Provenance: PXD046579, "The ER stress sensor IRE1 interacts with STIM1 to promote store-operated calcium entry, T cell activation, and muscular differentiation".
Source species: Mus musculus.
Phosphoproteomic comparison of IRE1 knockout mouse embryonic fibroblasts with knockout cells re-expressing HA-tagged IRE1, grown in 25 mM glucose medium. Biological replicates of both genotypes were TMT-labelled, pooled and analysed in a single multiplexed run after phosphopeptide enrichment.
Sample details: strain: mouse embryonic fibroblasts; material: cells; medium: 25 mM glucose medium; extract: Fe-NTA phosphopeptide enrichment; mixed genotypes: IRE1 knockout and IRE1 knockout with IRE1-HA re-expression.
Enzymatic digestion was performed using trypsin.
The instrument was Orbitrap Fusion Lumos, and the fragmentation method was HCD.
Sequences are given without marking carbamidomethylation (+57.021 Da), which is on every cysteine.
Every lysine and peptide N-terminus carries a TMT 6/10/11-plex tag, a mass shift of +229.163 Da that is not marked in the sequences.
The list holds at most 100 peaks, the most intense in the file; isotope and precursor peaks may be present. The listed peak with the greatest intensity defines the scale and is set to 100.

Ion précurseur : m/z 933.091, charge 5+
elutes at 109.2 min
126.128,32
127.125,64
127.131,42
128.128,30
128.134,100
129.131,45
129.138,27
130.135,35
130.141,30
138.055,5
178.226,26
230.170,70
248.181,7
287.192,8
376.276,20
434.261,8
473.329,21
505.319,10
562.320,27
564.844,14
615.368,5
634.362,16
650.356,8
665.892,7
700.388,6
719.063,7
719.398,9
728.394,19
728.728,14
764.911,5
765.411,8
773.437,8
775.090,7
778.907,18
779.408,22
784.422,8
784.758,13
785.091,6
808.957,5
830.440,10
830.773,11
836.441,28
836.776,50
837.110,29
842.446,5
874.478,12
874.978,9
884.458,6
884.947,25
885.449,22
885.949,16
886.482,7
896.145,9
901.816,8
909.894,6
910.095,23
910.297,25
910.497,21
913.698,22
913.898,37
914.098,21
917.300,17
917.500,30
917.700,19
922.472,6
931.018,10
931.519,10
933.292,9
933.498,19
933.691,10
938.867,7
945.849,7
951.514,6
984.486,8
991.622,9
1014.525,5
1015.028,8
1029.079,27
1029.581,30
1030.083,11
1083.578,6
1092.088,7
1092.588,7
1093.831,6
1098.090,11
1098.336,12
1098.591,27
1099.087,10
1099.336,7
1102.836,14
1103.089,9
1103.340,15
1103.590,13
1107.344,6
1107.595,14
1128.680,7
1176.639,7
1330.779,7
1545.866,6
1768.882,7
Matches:
1) GFQPSRPTAQQEPDGKPASS(ph)PVIMASQTTHKEEK [95%]
2) GFQPSRPTAQQEPDGKPAS(ph)SPVIMASQTTHKEEK [5%]
The fragments leave the site open.
Modified residues: phosphorylation on S20
Molecular formula: C188[13C]16H331N50[15N]4O65PS
Matched intensity: 57%
Bonds covered: 20 of 33
Neutral mass: 4660.419 Da
Stretches of unproven order: P4-Q10, Q11-E12, P13-D14, G15-K16, P17-A18, S19-S20, P21-V22, S26-Q27
Fragment annotation, taking the likeliest candidate: tag reporter at 126.128; tag reporter at 127.125; tag reporter at 127.131; tag reporter at 128.128; tag reporter at 128.134; tag reporter at 129.131; tag reporter at 129.138; tag reporter at 130.135; tag reporter at 130.141; intact tag at 230.170; b1 at 287.192; y1 at 376.276; b2 at 434.261; y2 at 505.319; b3 at 562.320; y5++ at 564.844; y6++ at 615.368; y3 at 634.362; b10++ at 650.356; y7++ at 665.892; b16+++ at 728.394; b16+++ 13C at 728.728; y9++ at 773.437; b12++ at 778.907; b12++ 13C at 779.408; b18+++ at 784.422; b18+++ 13C at 784.758; b18+++ 13C2 at 785.091; y10++ at 808.957; y11++ at 874.478; y11++ 13C at 874.978; b14++ at 884.947; b14++ 13C at 885.449; b14++ 13C2 at 885.949; y12++ at 931.018; y12++ 13C at 931.519; y4 at 991.622; y14++ at 1029.079; y14++ 13C at 1029.581; y14++ 13C2 at 1030.083; b8-NH3 at 1083.578; b16++ at 1092.088; b16++ 13C at 1092.588; y5 at 1128.680; y7 at 1330.779; y9 at 1545.866; b14 at 1768.882